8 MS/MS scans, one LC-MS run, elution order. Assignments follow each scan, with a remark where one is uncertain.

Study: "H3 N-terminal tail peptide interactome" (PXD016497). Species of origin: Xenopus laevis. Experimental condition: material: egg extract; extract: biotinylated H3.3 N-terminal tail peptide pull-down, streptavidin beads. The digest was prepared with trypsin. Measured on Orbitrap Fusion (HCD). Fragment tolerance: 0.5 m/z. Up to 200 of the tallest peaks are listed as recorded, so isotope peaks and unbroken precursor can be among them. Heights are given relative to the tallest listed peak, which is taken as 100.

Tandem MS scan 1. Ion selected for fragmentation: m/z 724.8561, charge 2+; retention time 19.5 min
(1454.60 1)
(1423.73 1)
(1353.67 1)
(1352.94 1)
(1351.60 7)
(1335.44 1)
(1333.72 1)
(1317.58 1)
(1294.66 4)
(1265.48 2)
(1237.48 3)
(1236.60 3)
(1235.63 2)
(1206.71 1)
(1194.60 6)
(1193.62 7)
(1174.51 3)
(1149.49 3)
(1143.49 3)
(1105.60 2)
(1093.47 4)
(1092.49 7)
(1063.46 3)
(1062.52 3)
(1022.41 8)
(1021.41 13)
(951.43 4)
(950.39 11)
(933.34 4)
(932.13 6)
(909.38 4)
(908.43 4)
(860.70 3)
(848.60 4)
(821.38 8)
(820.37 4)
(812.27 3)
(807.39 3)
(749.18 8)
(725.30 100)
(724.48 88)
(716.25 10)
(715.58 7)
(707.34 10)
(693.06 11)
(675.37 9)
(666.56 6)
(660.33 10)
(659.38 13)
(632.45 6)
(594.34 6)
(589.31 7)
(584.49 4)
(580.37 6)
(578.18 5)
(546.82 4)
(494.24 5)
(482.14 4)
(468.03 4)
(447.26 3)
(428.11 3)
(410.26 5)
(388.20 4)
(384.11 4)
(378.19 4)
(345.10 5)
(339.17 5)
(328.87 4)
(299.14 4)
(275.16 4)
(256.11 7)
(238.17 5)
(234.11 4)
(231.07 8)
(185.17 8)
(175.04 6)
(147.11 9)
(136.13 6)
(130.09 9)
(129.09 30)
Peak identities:
* 129.09 = y1-H2O
* 1021.41 = y9
* 950.39 = y8
* 716.25 = p-H2O++
* 147.11 = y1
* 1022.41 = y9 M+1
* 821.38 = y7
* 1193.62 = y11
* 256.11 = b3
* 589.31 = y5
* 1351.60 = y13
* 1092.49 = y10
* 1194.60 = y11 M+1
* 339.17 = b4-H2O
* 238.17 = b3-H2O
* 951.43 = y8 M+1
* 1093.47 = y10 M+1
* 546.82 = y10++
* 275.16 = y2
* 1294.66 = y12
* 388.20 = y3
* 428.11 = b5
* 1174.51 = b12
* 1333.72 = y13-H2O
Leading candidate: PGTTAAECESNLKK (confidence 99%)
Formula: C59H101N17O23S; Calculated monoisotopic mass: 1447.6977 Da; Intensity explained: 28%; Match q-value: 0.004; Measured neutral mass: 1447.698 Da

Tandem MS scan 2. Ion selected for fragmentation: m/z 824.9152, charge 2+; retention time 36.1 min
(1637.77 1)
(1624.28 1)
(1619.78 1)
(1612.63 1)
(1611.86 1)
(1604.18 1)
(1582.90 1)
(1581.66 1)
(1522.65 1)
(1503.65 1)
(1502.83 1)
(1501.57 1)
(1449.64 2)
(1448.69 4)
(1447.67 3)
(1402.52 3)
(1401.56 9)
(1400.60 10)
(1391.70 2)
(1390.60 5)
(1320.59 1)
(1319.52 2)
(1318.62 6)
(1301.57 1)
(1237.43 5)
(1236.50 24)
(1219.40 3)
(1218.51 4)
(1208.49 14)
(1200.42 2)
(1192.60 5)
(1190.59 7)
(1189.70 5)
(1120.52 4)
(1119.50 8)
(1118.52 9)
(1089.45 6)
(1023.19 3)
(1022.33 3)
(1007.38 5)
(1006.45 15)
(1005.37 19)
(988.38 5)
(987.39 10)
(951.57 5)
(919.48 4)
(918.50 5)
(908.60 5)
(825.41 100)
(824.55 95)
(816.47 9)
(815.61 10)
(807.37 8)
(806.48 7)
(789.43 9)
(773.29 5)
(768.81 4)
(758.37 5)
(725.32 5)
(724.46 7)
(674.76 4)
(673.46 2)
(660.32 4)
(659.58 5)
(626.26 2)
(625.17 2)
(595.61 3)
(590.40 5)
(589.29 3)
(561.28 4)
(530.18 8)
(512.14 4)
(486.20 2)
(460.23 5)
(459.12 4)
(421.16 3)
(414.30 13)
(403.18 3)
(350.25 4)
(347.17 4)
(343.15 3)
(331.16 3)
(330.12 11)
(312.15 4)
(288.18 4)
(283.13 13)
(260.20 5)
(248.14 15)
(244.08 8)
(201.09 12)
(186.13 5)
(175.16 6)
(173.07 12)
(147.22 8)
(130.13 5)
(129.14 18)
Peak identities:
* 1005.37 = y9
* 129.14 = y1-H2O
* 1006.45 = y9 M+1
* 248.14 = y2
* 173.07 = a2
* 201.09 = b2
* 330.12 = b3
* 1400.60 = b13
* 815.61 = p-H2O++
* 789.43 = y7
* 1118.52 = y10
* 1401.56 = b13 M+1
* 147.22 = y1
* 530.18 = b5
* 724.46 = y13++
* 1318.62 = y12
* 918.50 = y8
* 1189.70 = y11
* 590.40 = y5
* 460.23 = y8++
* 660.32 = y12++
* 459.12 = b4
* 512.14 = b5-H2O
* 312.15 = b3-H2O
* 1447.67 = y13
* 626.26 = b6-NH3
* 1319.52 = y12 M+1
* 1301.57 = y12-NH3
* 1501.57 = b14
Leading candidate: SLEEALSEAQRADTK via the M+1 peak (confidence 99%)
Formula: C67H114N20O28; Calculated monoisotopic mass: 1646.8111 Da; Intensity explained: 31%; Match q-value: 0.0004; Measured neutral mass: 1647.816 Da (M+1 peak)

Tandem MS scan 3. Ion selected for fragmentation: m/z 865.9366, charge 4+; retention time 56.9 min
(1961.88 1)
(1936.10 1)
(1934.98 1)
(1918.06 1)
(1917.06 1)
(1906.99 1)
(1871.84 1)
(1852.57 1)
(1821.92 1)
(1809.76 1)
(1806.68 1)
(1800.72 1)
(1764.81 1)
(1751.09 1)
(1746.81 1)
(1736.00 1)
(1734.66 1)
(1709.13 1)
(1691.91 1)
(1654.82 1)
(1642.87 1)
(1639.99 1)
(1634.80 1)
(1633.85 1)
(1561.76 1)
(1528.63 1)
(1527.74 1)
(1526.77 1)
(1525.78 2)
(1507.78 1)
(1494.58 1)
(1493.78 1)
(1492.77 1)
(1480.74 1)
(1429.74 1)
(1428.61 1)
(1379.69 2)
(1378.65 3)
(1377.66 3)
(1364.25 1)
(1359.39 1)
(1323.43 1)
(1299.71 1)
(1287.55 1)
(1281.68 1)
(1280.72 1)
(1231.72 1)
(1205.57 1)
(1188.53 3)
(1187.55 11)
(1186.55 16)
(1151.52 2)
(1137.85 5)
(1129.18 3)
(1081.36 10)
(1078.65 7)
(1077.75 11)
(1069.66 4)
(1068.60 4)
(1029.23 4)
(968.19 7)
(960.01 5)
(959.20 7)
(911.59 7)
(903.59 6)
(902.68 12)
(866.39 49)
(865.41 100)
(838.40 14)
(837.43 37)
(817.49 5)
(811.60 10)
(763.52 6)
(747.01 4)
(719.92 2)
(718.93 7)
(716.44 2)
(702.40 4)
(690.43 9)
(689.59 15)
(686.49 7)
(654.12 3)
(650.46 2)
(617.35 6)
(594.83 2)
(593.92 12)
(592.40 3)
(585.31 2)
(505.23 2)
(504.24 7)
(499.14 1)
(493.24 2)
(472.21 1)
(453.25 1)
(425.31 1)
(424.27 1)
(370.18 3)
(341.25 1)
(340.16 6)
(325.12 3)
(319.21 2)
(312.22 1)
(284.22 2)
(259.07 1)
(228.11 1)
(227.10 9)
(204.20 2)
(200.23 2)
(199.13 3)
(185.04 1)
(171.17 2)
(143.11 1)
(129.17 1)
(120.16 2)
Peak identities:
* 1186.55 = y12
* 593.92 = y12++
* 902.68 = b17-H2O++
* 1187.55 = y12 M+1
* 1081.36 = b20++
* 811.60 = b15++ or y16-NH3++
* 911.59 = b17++
* 959.20 = b18-H2O++
* 968.19 = b18++
* 504.24 = y5
* 763.52 = y15++
* 617.35 = y6
* 817.49 = y8
* 1137.85 = b21++
* 747.01 = b14++
* 654.12 = b12++
* 505.23 = y5 M+1
* 204.20 = y2
* 650.46 = y13++
* 716.44 = y7
* 284.22 = b3
* 319.21 = y3
* 171.17 = b2
* 1525.78 = y15
* 143.11 = a2
* 129.17 = y1-H2O
* 1526.77 = y15 M+1
* 1299.71 = y13
* 1934.98 = b18
* 1936.10 = b18 M+1
Leading candidate: AVLGNKEHQSENGQEISLPELPSGQTVIGQDGK via the M+1 peak (confidence 40%); or AVLGNKEHQSEN(deam)GQEISLPELPSGQTVIGQDGK (confidence 25%); or AVLGNKEHQSENGQ(deam)EISLPELPSGQTVIGQDGK (confidence 15%)
Measured neutral mass: 3459.717 Da (M+1 peak)

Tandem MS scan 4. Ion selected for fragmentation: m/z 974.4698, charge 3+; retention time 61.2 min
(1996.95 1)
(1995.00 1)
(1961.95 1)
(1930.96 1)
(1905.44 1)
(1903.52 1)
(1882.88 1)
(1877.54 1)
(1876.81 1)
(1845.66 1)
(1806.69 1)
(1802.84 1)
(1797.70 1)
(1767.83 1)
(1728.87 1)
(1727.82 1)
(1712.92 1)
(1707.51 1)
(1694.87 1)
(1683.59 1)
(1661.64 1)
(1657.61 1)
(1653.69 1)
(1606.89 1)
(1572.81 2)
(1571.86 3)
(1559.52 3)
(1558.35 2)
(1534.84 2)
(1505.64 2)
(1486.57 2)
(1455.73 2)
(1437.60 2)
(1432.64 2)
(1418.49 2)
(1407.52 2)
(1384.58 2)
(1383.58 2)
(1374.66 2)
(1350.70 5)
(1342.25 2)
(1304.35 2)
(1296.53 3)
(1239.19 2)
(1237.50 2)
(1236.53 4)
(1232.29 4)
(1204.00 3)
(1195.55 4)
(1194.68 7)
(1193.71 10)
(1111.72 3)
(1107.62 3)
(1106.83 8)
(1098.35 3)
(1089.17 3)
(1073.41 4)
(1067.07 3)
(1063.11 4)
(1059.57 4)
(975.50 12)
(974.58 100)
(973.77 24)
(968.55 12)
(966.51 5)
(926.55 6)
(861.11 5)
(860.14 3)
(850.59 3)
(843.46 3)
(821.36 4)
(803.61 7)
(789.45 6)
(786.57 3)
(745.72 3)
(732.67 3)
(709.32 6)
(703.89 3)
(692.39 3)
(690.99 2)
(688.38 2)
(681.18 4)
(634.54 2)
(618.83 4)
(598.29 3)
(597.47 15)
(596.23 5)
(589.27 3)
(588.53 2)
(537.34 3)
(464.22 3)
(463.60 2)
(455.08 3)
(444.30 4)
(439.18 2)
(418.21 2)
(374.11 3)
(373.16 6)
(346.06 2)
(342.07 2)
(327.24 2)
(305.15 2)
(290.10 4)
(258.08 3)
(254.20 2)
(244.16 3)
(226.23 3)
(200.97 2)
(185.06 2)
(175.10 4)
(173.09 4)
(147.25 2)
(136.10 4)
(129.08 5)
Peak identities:
* 597.47 = y11++
* 1193.71 = y11
* 1106.83 = y20++
* 1194.68 = y11 M+1
* 373.16 = y3
* 709.32 = b8
* 789.45 = y7
* 926.55 = y8
* 596.23 = b7
* 175.10 = y1
* 1236.53 = b12
* 136.10 = imm(Y)
* 1073.41 = b11
* 173.09 = a2
* 1063.11 = y19++
* 618.83 = b12++
* 1296.53 = y12
* 786.57 = y15++
* 1571.86 = y15
* 537.34 = b11++
* 258.08 = b3
* 589.27 = y5
* 692.39 = y13++
* 1237.50 = b12 M+1
* 1383.58 = y13
* 1572.81 = y15 M+1
* 688.38 = y6
* 200.97 = b2
* 1384.58 = y13 M+1
* 1728.87 = b17 M+1
* 1727.82 = b17
* 1806.69 = b18-H2O
* 1961.95 = y18
* 1995.00 = b20
Leading candidate: AEGGGSHISYNYLSTSCPGLHTVTDVVR via the M+1 peak (confidence 99%)
Formula: C125H194N36O43S; Calculated monoisotopic mass: 2919.3821 Da; Intensity explained: 30%; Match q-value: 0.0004; Protein's organism: Xenopus laevis; Measured neutral mass: 2920.388 Da (M+1 peak)

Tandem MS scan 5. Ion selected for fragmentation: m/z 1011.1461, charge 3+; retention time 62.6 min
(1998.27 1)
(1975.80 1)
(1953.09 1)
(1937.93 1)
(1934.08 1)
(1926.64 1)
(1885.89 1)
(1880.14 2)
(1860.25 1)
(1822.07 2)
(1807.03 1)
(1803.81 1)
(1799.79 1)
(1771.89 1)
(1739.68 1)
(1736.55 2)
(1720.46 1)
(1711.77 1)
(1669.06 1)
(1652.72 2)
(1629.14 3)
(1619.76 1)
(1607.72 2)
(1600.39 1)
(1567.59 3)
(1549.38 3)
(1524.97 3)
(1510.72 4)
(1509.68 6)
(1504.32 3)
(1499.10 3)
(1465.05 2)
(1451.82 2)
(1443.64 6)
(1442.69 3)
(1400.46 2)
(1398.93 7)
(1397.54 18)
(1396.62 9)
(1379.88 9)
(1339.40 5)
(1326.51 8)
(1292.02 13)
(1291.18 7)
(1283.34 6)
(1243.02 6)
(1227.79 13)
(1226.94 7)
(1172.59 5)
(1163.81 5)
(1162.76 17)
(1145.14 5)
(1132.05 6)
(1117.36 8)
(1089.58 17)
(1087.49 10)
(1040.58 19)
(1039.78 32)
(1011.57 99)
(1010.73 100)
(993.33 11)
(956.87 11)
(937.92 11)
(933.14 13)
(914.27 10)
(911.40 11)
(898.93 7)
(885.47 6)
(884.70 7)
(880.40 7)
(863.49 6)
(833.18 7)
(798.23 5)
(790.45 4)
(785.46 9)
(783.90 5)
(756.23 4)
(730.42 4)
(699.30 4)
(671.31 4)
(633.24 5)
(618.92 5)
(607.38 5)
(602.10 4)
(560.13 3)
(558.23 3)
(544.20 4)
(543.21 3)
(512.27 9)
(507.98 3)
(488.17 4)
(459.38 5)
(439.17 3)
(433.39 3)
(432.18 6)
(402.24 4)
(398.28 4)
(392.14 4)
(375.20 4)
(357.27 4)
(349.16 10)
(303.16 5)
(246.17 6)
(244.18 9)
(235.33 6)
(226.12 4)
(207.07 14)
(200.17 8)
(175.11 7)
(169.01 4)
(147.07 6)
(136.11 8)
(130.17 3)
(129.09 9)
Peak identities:
* 1039.78 = y18++
* 1162.76 = y20++
* 207.07 = a2
* 933.14 = y25+++
* 911.40 = y16++
* 937.92 = y17-NH3++ or y17-H2O++
* 129.09 = y1-H2O
* 1326.51 = y23++
* 136.11 = imm(Y)
* 1398.93 = y25++
* 1226.94 = y21++
* 1243.02 = b22++
* 246.17 = y2
* 432.18 = y4
* 147.07 = y1
* 633.24 = y6
* 1442.69 = b26++
* 1803.81 = y16-NH3
* 1619.76 = b15-NH3
Leading candidate: SFGSAQEFVWAHDSSEYAIRESNSVVK via the M+1 peak (confidence 85%); or SFGSAQEFVWAHDSSEYAIRESN(deam)SVVK (confidence 10%)
Either deamidation, or the instrument picked a heavier isotope.
Formula: C134H196N36O45; Calculated monoisotopic mass: 3029.4155 Da; Intensity explained: 20%; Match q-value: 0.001; Measured neutral mass: 3030.416 Da (M+1 peak)

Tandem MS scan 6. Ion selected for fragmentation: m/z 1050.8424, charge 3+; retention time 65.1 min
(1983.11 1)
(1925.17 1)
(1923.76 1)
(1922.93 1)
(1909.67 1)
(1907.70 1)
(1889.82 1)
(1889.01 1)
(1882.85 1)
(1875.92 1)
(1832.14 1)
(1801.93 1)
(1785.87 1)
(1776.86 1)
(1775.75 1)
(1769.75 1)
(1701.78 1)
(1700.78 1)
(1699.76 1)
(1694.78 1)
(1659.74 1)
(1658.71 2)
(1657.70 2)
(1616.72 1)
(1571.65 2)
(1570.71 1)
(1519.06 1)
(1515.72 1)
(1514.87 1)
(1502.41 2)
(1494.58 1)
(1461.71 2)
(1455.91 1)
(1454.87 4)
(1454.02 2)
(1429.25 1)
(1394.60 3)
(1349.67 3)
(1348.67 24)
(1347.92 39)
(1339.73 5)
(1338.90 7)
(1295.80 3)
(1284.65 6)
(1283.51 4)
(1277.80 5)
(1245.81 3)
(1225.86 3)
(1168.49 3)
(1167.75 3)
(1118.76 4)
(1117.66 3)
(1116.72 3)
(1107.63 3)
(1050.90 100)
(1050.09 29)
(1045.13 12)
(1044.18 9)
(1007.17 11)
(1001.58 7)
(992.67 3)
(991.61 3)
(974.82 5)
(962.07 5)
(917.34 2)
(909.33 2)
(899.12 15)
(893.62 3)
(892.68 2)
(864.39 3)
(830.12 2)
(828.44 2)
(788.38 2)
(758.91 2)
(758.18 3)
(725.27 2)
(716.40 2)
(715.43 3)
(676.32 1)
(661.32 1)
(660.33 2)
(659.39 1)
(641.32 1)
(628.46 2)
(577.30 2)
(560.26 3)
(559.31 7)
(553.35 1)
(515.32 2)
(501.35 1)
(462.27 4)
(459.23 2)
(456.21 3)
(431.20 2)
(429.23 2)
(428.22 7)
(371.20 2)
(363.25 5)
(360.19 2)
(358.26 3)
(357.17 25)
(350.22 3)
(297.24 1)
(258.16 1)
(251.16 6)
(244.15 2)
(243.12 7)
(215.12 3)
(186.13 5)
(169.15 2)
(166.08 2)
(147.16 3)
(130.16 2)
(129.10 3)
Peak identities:
* 1347.92 = y26++
* 357.17 = b3
* 899.12 = y26+++
* 1007.17 = y29-H2O+++ or y29-NH3+++
* 243.12 = b2
* 1001.58 = y10
* 1338.90 = y26-H2O++
* 559.31 = y6-H2O
* 428.22 = a4
* 186.13 = y2-H2O
* 962.07 = y19++
* 462.27 = y5
* 1118.76 = y22++
* 864.39 = y9
* 1168.49 = y23++
* 215.12 = a2
* 358.26 = b3 M+1
* 456.21 = b4
* 147.16 = y1
* 1225.86 = y24++
* 893.62 = y18++
* 129.10 = y1-H2O
* 577.30 = y6
* 1658.71 = y17 M+1
* 1657.70 = y17
* 1502.41 = b29++
* 676.32 = y7
* 659.39 = y7-NH3
* 1570.71 = y16
* 501.35 = y10++
* 1519.06 = y29++
* 553.35 = b5
* 1922.93 = y19
* 1785.87 = y18
Leading candidate: IENVPFDVTVLHQSPAMAAQHGMVDNGSGK via the M+1 peak (confidence 90%); or IENVPFDVTVLHQSPAMAAQ(deam)HGMVDNGSGK (confidence 5%)
Either deamidation, or the instrument picked a heavier isotope.
Formula: C135H213N39O44S2; Calculated monoisotopic mass: 3148.5070 Da; Intensity explained: 37%; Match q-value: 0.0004; Measured neutral mass: 3149.505 Da (M+1 peak)

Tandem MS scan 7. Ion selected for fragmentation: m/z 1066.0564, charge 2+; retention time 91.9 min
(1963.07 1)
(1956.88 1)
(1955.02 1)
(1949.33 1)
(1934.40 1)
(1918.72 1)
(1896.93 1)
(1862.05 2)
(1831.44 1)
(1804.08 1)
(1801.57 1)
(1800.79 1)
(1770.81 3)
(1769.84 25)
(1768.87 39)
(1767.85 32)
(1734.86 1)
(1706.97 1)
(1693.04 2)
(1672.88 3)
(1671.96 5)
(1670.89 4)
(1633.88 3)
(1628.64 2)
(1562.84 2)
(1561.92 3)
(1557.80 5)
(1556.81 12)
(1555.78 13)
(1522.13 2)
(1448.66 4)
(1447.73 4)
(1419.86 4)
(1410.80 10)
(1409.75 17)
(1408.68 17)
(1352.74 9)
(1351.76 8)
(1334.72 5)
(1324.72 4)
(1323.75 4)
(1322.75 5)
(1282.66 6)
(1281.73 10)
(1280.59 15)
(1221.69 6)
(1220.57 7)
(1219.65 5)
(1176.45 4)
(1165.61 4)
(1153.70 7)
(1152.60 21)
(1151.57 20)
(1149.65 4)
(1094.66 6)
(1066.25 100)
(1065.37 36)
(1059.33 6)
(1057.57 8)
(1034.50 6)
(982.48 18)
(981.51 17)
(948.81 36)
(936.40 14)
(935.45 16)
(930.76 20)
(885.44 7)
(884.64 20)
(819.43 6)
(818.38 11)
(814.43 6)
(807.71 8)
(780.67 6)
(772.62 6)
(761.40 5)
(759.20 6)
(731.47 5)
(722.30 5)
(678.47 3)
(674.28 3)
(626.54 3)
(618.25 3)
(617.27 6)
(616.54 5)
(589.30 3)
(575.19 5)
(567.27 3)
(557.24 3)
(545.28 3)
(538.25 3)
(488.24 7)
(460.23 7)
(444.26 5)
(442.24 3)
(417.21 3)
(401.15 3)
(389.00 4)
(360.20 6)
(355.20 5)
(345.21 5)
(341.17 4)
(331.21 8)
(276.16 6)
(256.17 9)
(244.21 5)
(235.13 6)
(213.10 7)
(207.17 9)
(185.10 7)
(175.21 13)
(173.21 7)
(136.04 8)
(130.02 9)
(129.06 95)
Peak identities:
* 1768.87 = y17 M+1
* 948.81 = y18++
* 1767.85 = y17
* 1151.57 = y11
* 884.64 = y17++
* 981.51 = y9
* 1408.68 = y14
* 1280.59 = y12
* 175.21 = y1
* 1555.78 = y15
* 1556.81 = y15 M+1
* 818.38 = y8
* 1281.73 = y12 M+1
* 256.17 = y2-H2O
* 207.17 = a2
* 331.21 = y3
* 136.04 = imm(Y)
* 1351.76 = y13
* 460.23 = b4
* 1094.66 = y10
* 819.43 = y8 M+1
* 235.13 = b2
* 761.40 = y7
* 575.19 = b5
* 722.30 = b6
* 1671.96 = y16 M+1
* 444.26 = y4
* 1334.72 = y13-NH3
* 345.21 = b3-H2O
* 1670.89 = y16
* 442.24 = b4-H2O
Leading candidate: SFKPDFGAEGIYGGFLLGVR via the M+1 peak (confidence 99%)
Formula: C101H148N24O27; Calculated monoisotopic mass: 2129.0946 Da; Intensity explained: 35%; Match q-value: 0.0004; Measured neutral mass: 2130.098 Da (M+1 peak)

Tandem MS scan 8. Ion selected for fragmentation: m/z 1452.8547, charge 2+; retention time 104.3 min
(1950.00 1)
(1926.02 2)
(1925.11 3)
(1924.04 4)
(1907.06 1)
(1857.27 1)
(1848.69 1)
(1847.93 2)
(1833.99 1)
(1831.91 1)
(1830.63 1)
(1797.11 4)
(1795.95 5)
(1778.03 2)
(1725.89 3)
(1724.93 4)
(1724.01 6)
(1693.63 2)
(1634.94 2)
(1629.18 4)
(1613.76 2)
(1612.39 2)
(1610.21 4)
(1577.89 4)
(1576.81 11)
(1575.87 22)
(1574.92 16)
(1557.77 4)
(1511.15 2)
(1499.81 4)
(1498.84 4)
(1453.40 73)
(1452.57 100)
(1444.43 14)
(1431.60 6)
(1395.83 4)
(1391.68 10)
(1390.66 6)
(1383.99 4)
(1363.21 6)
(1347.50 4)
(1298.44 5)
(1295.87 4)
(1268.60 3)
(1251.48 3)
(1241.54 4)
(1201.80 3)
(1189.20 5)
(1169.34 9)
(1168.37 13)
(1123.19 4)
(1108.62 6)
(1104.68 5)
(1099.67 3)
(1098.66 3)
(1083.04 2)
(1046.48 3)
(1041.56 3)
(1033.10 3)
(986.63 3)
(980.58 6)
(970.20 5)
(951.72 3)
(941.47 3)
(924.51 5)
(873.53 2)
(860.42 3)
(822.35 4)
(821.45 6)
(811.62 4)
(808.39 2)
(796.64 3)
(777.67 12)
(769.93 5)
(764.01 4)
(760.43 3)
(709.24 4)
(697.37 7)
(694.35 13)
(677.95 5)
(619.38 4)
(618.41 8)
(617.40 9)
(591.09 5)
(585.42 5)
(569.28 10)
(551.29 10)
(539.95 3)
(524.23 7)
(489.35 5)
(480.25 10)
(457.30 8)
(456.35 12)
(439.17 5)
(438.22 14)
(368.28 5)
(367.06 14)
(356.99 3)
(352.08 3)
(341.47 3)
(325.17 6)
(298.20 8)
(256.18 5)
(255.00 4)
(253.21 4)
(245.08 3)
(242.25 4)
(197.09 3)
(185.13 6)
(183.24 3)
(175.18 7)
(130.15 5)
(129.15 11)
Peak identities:
* 438.22 = b5-H2O
* 694.35 = y6
* 1168.37 = y22++
* 777.67 = b8-NH3 or y7-H2O
* 456.35 = b5
* 551.29 = b6-H2O
* 569.28 = b6
* 298.20 = b3
* 175.18 = y1
* 697.37 = b7
* 980.58 = b10
* 185.13 = b2
* 1108.62 = b11
* 1795.95 = y17
* 439.17 = b5-H2O M+1
* 1241.54 = y11
* 1499.81 = y14 M+1
* 1498.84 = y14
* 1797.11 = y17 M+1
* 1395.83 = y27++
* 1924.04 = y18
* 1925.11 = y18 M+1
* 1778.03 = y17-H2O
* 1907.06 = y18-NH3
Leading candidate: IALASLKPSVQPTVSLGGFEITPPVILR via the M+1 peak (confidence 99%)
Formula: C135H227N33O37; Calculated monoisotopic mass: 2902.6896 Da; Intensity explained: 22%; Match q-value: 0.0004; Measured neutral mass: 2903.695 Da (M+1 peak)